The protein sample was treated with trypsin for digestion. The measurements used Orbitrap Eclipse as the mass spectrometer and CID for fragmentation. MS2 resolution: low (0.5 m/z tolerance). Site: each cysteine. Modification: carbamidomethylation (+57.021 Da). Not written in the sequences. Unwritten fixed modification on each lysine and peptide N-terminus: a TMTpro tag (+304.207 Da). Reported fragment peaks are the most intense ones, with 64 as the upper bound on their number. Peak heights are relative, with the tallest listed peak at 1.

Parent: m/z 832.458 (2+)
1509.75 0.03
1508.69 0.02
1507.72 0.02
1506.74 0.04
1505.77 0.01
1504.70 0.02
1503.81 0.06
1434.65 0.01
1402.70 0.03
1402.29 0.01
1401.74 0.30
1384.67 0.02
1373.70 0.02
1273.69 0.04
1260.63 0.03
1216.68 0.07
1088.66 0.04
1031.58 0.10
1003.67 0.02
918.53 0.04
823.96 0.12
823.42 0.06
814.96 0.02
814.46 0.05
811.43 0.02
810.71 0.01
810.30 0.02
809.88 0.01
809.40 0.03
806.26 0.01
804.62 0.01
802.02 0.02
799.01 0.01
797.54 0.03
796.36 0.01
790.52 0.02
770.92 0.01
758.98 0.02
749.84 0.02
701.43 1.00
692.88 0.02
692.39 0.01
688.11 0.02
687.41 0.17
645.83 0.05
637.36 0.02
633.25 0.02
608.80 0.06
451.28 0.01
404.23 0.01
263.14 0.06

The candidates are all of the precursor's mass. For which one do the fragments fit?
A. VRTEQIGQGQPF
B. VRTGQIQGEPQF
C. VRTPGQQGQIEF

A. Matches among the b and y ions: 16 for A, 6 for B and 5 for C.

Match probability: 0.99
Peak labels: 263.14 y2 | 1260.63 y11 | 404.23 b1 | 790.52 b4 | 918.53 b5 | 1031.58 b6 | 1088.66 b7 | 1216.68 b8 | 608.80 b8(2+) | 1273.69 b9 | 637.36 b9(2+) | 1401.74 b10 | 701.43 b10(2+) | 1373.70 a10 | 823.42 precursor-H2O(2+)